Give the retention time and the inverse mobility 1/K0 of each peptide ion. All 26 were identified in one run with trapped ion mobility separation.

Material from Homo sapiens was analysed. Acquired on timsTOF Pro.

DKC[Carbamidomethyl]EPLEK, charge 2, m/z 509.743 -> 1/K0 0.830, RT 9.4 min
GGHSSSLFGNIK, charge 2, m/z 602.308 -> 1/K0 0.943, RT 34.1 min
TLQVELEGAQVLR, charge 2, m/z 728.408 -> 1/K0 1.027, RT 65.0 min
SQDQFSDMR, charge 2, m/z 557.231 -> 1/K0 0.874, RT 28.5 min
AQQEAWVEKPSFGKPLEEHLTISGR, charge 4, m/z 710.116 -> 1/K0 0.959, RT 57.9 min
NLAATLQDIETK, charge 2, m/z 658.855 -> 1/K0 0.957, RT 59.4 min
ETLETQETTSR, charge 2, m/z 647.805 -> 1/K0 0.919, RT 22.2 min
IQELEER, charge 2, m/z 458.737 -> 1/K0 0.817, RT 27.9 min
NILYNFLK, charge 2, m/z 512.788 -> 1/K0 0.855, RT 72.0 min
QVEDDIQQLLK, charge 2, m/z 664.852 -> 1/K0 0.995, RT 66.5 min
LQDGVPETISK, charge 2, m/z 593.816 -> 1/K0 0.905, RT 37.0 min
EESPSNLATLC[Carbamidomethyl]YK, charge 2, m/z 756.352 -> 1/K0 1.022, RT 49.3 min
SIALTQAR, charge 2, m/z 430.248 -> 1/K0 0.800, RT 27.3 min
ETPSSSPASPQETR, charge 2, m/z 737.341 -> 1/K0 0.964, RT 20.9 min
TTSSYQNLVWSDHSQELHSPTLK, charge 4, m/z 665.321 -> 1/K0 0.917, RT 55.4 min
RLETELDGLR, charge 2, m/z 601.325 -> 1/K0 0.930, RT 40.1 min
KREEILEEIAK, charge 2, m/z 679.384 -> 1/K0 0.975, RT 35.4 min
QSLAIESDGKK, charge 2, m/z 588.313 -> 1/K0 0.919, RT 19.4 min
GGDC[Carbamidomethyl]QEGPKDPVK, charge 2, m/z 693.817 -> 1/K0 0.934, RT 17.2 min
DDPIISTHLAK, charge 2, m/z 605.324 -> 1/K0 0.959, RT 41.7 min
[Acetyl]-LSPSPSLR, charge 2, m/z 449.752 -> 1/K0 0.805, RT 36.0 min
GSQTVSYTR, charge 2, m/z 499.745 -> 1/K0 0.836, RT 16.8 min
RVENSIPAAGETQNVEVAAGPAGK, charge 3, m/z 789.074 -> 1/K0 0.932, RT 43.4 min
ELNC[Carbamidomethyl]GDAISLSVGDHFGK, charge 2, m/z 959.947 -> 1/K0 1.217, RT 59.1 min
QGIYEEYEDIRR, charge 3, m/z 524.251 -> 1/K0 0.813, RT 44.6 min
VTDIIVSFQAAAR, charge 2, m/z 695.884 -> 1/K0 0.967, RT 67.5 min